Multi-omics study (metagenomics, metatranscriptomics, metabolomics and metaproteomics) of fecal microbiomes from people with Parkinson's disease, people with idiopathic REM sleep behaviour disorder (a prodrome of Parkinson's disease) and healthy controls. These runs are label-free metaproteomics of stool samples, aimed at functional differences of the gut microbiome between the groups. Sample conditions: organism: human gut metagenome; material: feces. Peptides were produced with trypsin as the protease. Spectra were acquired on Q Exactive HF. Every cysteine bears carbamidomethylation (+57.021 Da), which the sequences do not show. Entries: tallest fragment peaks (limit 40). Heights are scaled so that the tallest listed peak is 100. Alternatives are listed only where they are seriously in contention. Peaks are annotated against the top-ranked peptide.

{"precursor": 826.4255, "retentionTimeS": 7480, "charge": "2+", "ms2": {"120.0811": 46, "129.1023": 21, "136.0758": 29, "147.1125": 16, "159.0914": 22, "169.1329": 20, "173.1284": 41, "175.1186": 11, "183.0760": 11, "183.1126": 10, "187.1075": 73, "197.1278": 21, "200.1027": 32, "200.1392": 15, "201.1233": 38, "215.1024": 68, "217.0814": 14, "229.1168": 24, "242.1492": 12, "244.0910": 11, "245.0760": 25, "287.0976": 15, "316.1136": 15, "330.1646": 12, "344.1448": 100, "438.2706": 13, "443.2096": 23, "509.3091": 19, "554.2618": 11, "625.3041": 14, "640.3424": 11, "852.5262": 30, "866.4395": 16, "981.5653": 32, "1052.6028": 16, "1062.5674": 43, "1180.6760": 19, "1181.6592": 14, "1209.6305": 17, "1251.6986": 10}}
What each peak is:
ion	m/z
y1 +K	147.1125
y4 +MFE	554.2618
y5 +A	625.3041
y7 +LQ	866.4395
y9 +PV	1062.5674
y10 +F	1209.6305
b2 +DV	215.1024
b3 +E	344.1448
b4 +V	443.2096
y1-H2O	129.1023
a2	187.1075
internal-PV-CO	169.1329
internal-PV	197.1278
internal-QA	200.1027
internal-VE-CO	201.1233
internal-VE	229.1168
internal-LQ	242.1492
internal-PVLQ	438.2706
internal-PVLQA	509.3091
imm F	120.0811
Best candidate: DVEVFPVLQAMFEK, high, 99%
Modifications: none; Theoretical neutral mass: 1650.8327 Da; Explained intensity: 63%; Precursor neutral mass: 1650.836 Da; Residues the ladder does not order: D1-V2, P6-V7, L8-Q9, M11-E13